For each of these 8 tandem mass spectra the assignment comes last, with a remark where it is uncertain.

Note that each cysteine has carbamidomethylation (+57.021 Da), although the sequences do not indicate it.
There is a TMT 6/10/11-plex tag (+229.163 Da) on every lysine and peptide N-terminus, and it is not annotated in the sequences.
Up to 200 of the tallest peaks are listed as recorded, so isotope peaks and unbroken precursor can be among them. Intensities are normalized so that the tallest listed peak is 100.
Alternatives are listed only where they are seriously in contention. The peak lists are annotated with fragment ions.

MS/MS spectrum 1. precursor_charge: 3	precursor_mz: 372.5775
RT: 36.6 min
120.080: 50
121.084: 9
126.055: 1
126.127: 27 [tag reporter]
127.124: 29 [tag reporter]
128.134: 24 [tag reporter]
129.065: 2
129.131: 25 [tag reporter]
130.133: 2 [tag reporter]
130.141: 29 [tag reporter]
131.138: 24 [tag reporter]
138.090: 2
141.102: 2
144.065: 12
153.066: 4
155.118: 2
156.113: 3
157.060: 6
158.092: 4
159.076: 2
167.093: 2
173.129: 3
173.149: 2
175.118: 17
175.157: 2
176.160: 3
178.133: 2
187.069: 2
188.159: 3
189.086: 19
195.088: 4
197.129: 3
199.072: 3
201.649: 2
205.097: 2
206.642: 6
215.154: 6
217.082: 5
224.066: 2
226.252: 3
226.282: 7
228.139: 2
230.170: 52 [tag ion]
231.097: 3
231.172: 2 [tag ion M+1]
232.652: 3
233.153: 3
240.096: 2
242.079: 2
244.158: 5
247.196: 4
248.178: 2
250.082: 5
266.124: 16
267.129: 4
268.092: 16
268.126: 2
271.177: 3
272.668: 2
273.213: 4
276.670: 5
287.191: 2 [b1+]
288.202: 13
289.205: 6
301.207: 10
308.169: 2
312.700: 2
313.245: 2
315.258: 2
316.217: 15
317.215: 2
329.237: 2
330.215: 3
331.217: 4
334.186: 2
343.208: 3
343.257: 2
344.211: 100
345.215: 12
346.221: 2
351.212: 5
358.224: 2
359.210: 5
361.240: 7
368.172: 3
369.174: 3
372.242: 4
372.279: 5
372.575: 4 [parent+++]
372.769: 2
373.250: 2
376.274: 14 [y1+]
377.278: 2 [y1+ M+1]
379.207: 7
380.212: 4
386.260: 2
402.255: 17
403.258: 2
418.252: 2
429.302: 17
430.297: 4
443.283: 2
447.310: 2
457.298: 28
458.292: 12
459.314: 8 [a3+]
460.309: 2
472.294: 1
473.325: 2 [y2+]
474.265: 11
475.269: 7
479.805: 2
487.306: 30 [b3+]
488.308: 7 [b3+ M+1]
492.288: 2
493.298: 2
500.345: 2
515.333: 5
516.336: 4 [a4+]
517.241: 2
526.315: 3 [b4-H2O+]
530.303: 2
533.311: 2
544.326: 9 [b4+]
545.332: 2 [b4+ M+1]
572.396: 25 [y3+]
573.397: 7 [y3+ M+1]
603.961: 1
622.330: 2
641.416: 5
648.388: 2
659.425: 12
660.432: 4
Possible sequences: {"GSLGVPK": "probable, 90%"}

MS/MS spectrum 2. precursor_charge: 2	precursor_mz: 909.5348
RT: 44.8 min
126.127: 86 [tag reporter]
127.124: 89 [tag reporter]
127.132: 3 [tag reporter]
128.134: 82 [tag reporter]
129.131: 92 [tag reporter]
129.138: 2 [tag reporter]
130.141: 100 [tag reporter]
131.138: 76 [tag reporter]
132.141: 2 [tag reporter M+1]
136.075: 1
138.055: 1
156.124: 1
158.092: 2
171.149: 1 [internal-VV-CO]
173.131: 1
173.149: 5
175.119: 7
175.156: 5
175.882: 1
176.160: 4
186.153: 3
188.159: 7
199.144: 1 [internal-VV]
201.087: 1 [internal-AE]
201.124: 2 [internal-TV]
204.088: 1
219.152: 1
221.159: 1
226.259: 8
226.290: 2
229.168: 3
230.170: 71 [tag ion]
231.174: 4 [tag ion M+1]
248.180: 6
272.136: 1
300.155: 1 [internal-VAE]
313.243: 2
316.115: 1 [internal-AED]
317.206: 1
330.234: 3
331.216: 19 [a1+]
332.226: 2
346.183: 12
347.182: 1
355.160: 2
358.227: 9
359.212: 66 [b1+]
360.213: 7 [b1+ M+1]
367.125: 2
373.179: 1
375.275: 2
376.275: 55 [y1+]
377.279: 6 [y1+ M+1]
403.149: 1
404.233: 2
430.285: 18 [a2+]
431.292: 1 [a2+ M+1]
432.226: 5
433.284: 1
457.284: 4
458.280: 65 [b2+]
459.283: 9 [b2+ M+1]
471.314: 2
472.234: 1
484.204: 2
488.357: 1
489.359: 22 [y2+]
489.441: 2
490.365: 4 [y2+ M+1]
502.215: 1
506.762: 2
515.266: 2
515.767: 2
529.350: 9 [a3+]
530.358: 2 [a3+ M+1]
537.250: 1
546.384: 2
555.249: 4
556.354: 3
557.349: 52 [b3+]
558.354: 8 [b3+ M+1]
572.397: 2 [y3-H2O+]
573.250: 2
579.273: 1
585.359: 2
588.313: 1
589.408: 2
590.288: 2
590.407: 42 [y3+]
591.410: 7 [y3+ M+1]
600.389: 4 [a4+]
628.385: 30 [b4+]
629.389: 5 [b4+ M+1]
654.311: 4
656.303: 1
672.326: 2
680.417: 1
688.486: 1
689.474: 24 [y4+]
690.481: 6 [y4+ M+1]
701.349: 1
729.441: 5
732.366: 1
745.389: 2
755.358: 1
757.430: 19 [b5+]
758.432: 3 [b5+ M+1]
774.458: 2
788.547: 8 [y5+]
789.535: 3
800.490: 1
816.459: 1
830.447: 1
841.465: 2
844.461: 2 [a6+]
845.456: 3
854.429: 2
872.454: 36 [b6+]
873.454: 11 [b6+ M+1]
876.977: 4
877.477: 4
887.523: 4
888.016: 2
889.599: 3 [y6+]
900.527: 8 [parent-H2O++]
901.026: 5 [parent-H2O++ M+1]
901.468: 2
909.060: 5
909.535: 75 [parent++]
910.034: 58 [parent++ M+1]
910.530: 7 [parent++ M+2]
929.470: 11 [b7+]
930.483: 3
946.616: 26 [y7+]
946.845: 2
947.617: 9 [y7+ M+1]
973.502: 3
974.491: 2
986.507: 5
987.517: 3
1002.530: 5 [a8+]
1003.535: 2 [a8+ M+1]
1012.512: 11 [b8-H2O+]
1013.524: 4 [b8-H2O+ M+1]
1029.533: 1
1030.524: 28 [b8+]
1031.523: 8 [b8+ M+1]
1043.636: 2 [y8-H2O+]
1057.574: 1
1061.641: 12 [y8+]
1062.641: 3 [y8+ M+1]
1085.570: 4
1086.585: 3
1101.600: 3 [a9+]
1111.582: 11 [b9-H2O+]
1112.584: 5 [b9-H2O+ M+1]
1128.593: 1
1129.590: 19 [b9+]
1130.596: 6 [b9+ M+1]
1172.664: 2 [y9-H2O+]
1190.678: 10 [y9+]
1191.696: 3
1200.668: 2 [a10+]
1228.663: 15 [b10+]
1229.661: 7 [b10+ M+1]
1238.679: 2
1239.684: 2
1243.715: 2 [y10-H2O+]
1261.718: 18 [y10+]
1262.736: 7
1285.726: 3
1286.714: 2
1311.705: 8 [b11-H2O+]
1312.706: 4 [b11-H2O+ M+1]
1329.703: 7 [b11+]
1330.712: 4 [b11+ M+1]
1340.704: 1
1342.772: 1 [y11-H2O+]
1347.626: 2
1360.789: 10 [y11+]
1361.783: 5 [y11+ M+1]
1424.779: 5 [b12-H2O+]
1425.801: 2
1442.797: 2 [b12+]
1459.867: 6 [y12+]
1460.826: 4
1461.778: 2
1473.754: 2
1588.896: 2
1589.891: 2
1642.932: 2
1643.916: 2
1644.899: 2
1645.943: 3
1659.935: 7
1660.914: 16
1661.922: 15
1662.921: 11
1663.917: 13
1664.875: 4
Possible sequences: {"EVVAEDGTVVTIK": "secure, 99%"}

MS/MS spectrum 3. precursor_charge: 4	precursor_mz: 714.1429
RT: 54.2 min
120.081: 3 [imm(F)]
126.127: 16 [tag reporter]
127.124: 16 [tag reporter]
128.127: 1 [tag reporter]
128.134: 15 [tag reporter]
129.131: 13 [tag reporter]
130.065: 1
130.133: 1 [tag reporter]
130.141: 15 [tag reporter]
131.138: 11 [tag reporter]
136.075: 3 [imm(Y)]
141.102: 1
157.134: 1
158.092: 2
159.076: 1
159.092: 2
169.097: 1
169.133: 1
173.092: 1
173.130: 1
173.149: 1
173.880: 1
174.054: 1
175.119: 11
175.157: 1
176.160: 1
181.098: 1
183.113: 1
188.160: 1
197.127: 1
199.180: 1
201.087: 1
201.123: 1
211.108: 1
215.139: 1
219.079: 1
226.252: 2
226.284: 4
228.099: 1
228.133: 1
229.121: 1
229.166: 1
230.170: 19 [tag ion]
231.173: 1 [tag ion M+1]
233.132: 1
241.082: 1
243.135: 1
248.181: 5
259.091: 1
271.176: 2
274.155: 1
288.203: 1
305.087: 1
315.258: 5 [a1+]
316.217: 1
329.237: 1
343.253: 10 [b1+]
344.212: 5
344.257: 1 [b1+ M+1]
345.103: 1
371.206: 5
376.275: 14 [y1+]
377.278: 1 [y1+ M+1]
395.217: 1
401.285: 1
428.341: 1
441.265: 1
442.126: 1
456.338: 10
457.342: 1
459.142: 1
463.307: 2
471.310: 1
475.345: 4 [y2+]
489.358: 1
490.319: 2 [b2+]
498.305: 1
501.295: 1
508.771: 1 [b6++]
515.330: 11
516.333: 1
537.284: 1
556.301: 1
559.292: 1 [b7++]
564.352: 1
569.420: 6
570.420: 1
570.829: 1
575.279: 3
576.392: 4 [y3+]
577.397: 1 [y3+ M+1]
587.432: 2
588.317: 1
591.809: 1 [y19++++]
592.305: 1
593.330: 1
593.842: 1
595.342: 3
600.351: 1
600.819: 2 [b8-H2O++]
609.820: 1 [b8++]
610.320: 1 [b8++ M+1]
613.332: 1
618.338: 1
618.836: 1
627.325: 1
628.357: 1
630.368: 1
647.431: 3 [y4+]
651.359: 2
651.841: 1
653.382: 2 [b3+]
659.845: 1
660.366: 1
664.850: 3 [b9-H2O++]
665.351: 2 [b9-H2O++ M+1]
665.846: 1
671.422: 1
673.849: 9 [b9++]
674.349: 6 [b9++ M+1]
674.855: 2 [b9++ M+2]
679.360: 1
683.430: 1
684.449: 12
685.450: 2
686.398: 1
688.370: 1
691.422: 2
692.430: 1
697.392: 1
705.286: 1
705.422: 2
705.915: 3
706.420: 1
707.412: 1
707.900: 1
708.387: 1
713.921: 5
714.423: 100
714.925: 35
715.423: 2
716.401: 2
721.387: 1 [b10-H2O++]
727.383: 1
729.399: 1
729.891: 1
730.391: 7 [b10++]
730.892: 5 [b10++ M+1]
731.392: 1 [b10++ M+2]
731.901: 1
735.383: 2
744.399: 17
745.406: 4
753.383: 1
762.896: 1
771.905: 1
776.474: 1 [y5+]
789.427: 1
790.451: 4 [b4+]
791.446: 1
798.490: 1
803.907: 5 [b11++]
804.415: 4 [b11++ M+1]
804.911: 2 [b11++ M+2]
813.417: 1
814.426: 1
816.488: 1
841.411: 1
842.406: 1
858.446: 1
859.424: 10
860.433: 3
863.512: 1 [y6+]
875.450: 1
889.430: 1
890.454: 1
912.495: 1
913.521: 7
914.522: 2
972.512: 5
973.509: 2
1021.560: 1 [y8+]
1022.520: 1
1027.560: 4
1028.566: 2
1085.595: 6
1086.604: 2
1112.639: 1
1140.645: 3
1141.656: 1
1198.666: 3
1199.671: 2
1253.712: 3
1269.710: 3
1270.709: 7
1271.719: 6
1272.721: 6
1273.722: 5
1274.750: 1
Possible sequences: {"IFYHPETTQLM[+15.9949]ILSASEATVK": "secure, 99%"}

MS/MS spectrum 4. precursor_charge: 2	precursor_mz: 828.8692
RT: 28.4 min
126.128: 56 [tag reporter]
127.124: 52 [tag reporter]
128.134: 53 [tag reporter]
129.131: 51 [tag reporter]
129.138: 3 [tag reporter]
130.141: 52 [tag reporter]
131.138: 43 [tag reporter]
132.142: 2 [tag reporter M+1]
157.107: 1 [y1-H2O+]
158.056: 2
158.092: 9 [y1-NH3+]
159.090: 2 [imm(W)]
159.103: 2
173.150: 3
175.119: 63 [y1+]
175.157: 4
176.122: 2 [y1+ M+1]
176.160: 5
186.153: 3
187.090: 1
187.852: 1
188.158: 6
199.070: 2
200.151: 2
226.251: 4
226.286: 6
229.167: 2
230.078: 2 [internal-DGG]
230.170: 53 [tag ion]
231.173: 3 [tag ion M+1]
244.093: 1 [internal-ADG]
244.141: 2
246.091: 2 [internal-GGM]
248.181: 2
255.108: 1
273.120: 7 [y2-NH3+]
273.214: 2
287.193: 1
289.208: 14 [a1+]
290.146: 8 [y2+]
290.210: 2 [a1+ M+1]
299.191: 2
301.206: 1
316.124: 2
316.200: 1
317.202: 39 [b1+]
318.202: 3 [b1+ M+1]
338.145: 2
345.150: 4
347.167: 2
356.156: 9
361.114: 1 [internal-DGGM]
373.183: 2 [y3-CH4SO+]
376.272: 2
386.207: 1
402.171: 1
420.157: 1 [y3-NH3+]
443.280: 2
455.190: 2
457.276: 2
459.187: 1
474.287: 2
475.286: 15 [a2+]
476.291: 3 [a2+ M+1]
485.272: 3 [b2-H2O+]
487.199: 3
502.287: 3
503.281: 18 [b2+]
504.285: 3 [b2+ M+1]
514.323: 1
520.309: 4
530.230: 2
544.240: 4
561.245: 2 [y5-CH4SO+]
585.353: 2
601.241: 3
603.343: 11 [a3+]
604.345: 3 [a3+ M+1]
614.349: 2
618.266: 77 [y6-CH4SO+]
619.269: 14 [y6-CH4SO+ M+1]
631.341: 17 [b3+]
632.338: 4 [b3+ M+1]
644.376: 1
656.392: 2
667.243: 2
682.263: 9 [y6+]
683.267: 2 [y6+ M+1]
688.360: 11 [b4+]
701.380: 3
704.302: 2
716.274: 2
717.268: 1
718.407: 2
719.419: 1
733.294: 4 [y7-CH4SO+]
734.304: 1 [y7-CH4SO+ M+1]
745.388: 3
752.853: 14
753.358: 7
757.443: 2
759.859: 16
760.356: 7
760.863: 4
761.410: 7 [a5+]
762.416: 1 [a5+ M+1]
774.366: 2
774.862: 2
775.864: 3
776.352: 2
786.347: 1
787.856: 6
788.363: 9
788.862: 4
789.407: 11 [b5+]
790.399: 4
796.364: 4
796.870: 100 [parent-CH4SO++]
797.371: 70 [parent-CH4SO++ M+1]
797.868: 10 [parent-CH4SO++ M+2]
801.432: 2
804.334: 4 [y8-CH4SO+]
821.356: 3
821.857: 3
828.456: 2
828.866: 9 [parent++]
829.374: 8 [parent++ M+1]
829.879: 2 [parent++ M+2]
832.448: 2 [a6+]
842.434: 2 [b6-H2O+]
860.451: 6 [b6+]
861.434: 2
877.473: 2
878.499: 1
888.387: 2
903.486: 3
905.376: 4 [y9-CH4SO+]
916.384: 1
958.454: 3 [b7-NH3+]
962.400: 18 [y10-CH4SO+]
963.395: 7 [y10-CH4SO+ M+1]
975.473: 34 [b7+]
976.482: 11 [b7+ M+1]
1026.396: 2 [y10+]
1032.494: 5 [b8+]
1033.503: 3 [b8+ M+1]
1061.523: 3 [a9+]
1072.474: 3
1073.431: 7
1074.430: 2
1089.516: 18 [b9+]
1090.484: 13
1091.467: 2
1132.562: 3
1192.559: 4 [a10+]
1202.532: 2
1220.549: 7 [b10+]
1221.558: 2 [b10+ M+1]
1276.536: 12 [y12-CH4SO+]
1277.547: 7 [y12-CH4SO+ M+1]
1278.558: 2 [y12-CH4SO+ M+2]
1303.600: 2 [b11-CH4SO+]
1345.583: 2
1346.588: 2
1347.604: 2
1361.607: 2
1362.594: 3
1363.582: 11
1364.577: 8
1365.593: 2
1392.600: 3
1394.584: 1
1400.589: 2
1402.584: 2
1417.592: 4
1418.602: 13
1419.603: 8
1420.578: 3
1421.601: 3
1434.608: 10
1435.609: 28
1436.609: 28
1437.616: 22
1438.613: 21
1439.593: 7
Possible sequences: {"SWQGTADGGMM[+15.9949]DR": "probable, 85%", "SWQGTADGGM[+15.9949]MDR": "outside chance, 15%"}
Same sequence; the site is what is uncertain.

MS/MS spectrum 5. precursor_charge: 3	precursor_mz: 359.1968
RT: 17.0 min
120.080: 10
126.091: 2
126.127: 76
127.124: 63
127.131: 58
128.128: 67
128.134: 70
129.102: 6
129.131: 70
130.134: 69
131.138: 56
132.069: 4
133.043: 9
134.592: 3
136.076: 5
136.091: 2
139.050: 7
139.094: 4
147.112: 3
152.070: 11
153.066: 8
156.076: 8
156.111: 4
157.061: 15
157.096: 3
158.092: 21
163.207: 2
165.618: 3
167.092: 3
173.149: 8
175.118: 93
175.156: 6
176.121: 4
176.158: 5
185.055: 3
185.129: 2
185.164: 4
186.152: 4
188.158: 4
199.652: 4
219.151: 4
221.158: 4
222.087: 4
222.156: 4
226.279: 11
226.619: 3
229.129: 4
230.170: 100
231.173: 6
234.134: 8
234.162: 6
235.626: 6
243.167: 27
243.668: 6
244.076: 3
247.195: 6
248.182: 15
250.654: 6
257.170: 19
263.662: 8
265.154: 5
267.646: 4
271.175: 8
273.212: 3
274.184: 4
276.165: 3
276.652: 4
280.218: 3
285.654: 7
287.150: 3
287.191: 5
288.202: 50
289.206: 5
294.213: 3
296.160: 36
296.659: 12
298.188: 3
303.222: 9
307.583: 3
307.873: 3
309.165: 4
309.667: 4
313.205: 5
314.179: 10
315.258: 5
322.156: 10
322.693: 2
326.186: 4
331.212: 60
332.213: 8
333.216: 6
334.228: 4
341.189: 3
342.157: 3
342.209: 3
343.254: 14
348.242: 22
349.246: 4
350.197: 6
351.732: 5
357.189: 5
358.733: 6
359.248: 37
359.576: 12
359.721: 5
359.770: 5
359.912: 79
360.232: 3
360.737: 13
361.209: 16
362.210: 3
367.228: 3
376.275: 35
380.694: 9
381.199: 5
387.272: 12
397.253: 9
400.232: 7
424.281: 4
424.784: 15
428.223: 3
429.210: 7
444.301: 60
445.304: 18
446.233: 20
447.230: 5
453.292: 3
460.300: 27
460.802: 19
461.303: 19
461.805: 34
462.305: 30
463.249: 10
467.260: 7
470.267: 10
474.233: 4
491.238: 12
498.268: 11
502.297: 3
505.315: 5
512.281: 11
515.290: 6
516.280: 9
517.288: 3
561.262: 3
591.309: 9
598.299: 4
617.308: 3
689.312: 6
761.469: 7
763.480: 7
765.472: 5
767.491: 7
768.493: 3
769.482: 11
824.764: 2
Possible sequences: no peptide assigned

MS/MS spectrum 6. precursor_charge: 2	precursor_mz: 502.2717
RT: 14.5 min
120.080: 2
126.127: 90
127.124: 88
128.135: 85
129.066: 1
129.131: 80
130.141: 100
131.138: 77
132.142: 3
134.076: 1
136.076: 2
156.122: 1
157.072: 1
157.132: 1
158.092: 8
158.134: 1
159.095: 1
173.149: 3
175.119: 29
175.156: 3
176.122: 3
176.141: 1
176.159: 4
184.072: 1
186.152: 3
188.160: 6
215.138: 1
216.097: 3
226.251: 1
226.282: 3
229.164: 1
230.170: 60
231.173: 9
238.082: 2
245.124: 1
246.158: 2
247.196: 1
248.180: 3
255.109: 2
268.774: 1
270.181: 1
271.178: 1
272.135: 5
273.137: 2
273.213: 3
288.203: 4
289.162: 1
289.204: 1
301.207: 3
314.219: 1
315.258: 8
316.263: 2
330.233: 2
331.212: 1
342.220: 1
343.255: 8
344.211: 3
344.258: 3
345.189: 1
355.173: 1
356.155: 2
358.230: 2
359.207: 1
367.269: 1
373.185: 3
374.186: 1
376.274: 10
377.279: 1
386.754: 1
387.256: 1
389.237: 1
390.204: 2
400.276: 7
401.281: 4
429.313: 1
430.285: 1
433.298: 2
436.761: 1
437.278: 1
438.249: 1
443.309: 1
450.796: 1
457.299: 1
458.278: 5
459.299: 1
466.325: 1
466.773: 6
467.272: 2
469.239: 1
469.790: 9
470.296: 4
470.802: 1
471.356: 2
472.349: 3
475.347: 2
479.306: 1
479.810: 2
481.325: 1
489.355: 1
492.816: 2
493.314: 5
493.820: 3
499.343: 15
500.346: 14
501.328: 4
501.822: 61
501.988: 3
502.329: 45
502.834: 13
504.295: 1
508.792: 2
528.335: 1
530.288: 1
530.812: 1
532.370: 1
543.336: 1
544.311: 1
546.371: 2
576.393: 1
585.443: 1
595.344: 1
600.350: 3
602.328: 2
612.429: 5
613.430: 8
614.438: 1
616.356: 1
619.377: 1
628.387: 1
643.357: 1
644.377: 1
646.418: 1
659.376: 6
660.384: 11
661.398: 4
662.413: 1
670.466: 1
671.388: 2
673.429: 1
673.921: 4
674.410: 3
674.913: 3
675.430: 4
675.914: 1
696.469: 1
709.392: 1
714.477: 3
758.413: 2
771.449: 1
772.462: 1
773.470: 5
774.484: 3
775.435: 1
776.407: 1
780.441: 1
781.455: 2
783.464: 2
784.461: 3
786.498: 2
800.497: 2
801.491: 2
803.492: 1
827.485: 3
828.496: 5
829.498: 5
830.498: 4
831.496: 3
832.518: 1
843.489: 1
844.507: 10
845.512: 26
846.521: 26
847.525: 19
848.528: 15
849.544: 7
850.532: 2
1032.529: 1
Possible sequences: not identified

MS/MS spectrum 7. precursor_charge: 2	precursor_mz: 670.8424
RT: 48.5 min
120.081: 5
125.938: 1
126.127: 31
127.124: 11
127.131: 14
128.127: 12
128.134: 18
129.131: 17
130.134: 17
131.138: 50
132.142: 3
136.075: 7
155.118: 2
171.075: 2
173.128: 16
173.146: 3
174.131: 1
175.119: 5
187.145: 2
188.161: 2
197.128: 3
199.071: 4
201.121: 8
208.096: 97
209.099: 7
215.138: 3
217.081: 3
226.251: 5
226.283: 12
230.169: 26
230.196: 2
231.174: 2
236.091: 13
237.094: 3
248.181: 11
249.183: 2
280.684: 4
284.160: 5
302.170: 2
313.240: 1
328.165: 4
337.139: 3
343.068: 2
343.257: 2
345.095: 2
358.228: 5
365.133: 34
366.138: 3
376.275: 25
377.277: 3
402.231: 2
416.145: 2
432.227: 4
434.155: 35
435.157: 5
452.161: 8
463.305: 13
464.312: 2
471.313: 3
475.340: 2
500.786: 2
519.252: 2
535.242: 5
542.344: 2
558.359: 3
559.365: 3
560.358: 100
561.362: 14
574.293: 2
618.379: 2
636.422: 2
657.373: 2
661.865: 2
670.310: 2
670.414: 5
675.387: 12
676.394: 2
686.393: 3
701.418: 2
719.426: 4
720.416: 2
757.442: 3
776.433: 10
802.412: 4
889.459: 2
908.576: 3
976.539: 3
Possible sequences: no reliable match

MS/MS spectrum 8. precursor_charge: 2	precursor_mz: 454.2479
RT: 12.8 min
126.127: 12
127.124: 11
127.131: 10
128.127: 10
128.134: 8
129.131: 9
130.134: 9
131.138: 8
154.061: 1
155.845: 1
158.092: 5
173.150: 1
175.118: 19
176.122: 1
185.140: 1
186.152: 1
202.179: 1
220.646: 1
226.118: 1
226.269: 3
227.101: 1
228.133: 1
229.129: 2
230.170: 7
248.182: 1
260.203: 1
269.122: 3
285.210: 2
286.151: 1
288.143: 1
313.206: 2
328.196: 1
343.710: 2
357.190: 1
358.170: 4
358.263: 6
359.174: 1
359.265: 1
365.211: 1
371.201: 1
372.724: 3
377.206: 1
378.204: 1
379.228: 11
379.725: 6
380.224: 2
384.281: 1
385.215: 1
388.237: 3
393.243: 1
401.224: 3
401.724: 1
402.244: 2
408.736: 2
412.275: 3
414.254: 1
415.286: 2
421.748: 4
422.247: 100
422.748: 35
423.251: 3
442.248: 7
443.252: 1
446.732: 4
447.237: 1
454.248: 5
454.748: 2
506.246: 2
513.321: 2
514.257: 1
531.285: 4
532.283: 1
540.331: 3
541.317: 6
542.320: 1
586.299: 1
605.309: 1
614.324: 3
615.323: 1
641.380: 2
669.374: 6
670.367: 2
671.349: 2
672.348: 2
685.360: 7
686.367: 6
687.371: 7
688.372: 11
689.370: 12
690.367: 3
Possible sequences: unknown

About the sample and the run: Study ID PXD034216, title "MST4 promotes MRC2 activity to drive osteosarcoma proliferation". Derived from Homo sapiens. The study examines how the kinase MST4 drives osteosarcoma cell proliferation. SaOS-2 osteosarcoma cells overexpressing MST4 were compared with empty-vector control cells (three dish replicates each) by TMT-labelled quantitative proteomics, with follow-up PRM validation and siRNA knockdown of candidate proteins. Sample details: strain: SaOS-2; material: osteosarcoma cells; tmt mix: MST4 overexpression and empty vector control, three replicates each. Enzyme: trypsin. Instrument: Orbitrap Fusion; fragmentation: HCD.